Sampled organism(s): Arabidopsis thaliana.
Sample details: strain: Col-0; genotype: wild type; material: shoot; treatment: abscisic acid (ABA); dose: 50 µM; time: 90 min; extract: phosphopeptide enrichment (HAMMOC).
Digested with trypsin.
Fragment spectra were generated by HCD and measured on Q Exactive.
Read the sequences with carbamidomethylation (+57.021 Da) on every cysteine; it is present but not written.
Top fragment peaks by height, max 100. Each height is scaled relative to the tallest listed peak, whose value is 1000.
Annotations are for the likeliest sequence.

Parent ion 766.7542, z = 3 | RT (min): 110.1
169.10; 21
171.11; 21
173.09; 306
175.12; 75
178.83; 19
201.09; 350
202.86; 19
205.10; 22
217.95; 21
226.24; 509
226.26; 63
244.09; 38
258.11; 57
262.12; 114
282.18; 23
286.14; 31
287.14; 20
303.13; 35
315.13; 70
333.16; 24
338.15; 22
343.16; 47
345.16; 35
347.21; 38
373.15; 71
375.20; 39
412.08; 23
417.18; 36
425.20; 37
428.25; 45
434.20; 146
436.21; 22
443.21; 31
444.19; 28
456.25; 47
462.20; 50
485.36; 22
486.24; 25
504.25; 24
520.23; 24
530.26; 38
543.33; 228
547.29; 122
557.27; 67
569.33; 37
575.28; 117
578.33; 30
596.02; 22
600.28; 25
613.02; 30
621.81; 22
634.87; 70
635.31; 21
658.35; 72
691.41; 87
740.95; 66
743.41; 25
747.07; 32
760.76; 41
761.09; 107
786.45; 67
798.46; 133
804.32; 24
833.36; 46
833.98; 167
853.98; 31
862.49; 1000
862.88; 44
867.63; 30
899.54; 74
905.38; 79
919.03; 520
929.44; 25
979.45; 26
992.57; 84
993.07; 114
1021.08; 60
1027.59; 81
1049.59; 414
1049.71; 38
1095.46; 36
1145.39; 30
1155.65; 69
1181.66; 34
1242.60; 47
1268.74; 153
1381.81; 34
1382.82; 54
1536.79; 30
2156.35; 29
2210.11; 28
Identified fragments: y16++ = 862.49, y17++ = 919.03, y20++ = 1049.59, b2 = 201.09, a2 = 173.09, y5 = 543.33, y15++ = 833.98, y11 = 1268.74, a5 = 434.20, y14++ = 798.46, a6 = 547.29, b6 = 575.28, y18++ isotope = 993.07, int GGF = 262.12, p-H2O+++ isotope = 761.09, y12++ = 691.41, y18++ = 992.57, y9 = 1027.59, y1 = 175.12, y8 = 899.54, y6 = 658.35, y11++ = 634.87, b4 = 315.13, y10 = 1155.65, b6-H2O = 557.27, y7 = 786.45, y13++ = 740.95, y19++ = 1021.08, b3 = 258.11, y12 isotope = 1382.82, b5 = 462.20, int GADV = 343.16, p-H2O+++ = 760.76, int GGFL = 375.20, int EGG = 244.09, y12 = 1381.81, y16-NH3++ = 853.98, int ADV = 286.14, y10++ = 578.33, b5-H2O = 444.19, int GF = 205.10, int LG = 171.11, a4 = 287.14
Possible sequences:
1. AEGGFLGADVILQQLKDGPTIR 99%
Modified residues: none
Calculated monoisotopic mass: 2297.2379 Da